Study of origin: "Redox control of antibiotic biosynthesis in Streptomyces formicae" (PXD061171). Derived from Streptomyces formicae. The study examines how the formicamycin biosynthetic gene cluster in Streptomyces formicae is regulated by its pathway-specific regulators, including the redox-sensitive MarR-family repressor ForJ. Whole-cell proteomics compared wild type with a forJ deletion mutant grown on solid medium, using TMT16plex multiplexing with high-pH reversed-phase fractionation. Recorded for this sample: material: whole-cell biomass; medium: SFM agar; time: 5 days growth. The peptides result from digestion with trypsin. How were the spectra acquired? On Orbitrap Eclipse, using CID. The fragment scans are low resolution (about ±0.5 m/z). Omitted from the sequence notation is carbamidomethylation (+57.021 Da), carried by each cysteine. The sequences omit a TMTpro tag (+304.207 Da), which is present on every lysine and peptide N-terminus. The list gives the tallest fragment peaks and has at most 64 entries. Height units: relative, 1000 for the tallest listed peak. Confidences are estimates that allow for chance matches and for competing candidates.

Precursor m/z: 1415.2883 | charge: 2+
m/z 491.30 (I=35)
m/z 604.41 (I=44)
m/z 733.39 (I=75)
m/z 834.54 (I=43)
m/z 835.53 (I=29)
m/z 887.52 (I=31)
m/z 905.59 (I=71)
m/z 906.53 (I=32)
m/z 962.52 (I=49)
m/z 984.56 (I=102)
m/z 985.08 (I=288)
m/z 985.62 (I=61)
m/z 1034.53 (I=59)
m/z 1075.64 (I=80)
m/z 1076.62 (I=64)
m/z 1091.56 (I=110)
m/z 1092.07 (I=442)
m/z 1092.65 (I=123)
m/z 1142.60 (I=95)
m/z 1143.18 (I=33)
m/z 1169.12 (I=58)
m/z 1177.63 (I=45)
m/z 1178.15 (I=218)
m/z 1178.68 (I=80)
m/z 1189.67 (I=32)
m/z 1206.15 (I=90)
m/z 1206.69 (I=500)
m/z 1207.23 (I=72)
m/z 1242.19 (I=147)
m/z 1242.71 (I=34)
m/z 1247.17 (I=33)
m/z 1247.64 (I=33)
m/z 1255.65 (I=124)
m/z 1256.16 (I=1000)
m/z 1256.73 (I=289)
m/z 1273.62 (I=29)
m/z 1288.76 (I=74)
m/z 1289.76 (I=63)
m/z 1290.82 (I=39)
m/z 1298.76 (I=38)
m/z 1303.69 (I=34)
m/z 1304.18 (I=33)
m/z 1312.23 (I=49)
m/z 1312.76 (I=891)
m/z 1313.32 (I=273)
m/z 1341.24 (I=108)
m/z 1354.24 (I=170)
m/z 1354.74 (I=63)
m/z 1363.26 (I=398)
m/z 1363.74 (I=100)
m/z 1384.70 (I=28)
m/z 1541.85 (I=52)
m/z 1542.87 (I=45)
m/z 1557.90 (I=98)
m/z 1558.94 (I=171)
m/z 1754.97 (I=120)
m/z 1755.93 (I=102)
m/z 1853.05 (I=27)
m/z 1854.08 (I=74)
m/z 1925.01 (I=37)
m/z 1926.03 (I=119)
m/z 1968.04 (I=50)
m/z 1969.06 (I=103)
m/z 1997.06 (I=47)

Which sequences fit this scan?
WLETAGINVLRPVVDVDTAGVITS
P(correct): 0.99

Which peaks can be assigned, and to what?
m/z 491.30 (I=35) b1
m/z 604.41 (I=44) b2
m/z 733.39 (I=75) b3
m/z 834.54 (I=43) b4
m/z 835.53 (I=29) b4 M+1
m/z 887.52 (I=31) b5-18
m/z 905.59 (I=71) b5
m/z 906.53 (I=32) b5 M+1
m/z 962.52 (I=49) b6
m/z 984.56 (I=102) b15^2
m/z 985.08 (I=288) ?
m/z 985.62 (I=61) ?
m/z 1034.53 (I=59) ?
m/z 1075.64 (I=80) b7
m/z 1076.62 (I=64) ?
m/z 1091.56 (I=110) ?
m/z 1092.07 (I=442) b17^2
m/z 1092.65 (I=123) ?
m/z 1142.60 (I=95) b18^2
m/z 1143.18 (I=33) ?
m/z 1169.12 (I=58) ?
m/z 1177.63 (I=45) ?
m/z 1178.15 (I=218) b19^2
m/z 1178.68 (I=80) ?
m/z 1189.67 (I=32) b8
m/z 1206.15 (I=90) b20^2
m/z 1206.69 (I=500) ?
m/z 1207.23 (I=72) ?
m/z 1242.19 (I=147) ?
m/z 1242.71 (I=34) ?
m/z 1247.17 (I=33) ?
m/z 1247.64 (I=33) ?
m/z 1255.65 (I=124) ?
m/z 1256.16 (I=1000) b21^2
m/z 1256.73 (I=289) ?
m/z 1273.62 (I=29) ?
m/z 1288.76 (I=74) b9
m/z 1289.76 (I=63) b9 M+1
m/z 1290.82 (I=39) ?
m/z 1298.76 (I=38) ?
m/z 1303.69 (I=34) ?
m/z 1304.18 (I=33) ?
m/z 1312.23 (I=49) ?
m/z 1312.76 (I=891) ?
m/z 1313.32 (I=273) ?
m/z 1341.24 (I=108) ?
m/z 1354.24 (I=170) ?
m/z 1354.74 (I=63) ?
m/z 1363.26 (I=398) b23^2
m/z 1363.74 (I=100) ?
m/z 1384.70 (I=28) b10-17
m/z 1541.85 (I=52) y15
m/z 1542.87 (I=45) y15 M+1
m/z 1557.90 (I=98) b11
m/z 1558.94 (I=171) ?
m/z 1754.97 (I=120) y17
m/z 1755.93 (I=102) y17 M+1
m/z 1853.05 (I=27) b14
m/z 1854.08 (I=74) ?
m/z 1925.01 (I=37) y19
m/z 1926.03 (I=119) ?
m/z 1968.04 (I=50) b15
m/z 1969.06 (I=103) ?
m/z 1997.06 (I=47) ?

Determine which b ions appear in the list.
b1, b2, b3, b4, b5, b6, b7, b8, b9, b11, b14, b15, b17, b18, b19, b20, b21 and b23.

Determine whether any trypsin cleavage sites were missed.
None.

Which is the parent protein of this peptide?
Aminopeptidase N (KY5_2782, A0A291Q7N3), residues 446 to 469.

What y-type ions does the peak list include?
y15, y17 and y19.